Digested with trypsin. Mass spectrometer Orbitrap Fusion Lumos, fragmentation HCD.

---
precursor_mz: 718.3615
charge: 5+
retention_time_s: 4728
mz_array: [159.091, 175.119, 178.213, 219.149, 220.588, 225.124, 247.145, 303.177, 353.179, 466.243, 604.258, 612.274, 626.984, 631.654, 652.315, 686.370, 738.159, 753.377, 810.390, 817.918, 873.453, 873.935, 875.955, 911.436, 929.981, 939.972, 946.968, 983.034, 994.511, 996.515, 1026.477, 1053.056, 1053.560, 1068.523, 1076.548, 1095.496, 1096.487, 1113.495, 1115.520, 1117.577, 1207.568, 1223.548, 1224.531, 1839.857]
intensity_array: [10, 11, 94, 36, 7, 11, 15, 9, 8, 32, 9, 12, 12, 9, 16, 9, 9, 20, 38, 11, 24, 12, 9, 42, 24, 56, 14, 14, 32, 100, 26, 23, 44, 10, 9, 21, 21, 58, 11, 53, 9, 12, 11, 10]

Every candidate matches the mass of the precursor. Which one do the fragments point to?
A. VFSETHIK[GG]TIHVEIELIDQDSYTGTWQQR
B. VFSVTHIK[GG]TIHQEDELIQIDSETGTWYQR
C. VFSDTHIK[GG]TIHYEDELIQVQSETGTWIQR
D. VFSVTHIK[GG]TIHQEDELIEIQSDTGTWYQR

D fits best.

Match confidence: near certain
Assignments:
| m/z | ion |
|---|---|
| 159.091 | immonium W |
| 175.119 | y1 |
| 219.149 | a2 |
| 247.145 | b2 |
| 303.177 | y2 |
| 466.243 | y3 |
| 612.274 | y10-18^2 |
| 626.984 | b15^3 |
| 652.315 | y4 |
| 753.377 | y5 |
| 810.390 | y6 |
| 911.436 | y7 |
| 939.972 | b15^2 |
| 996.515 | b16^2 |
| 1026.477 | y8 |
| 1053.056 | b17^2 |
| 1053.560 | b17^2 isotope |
| 1095.496 | y9-18 |
| 1113.495 | y9 |
| 1117.577 | b18^2 |
| 1223.548 | y10-18 |
| 1224.531 | y10-17 |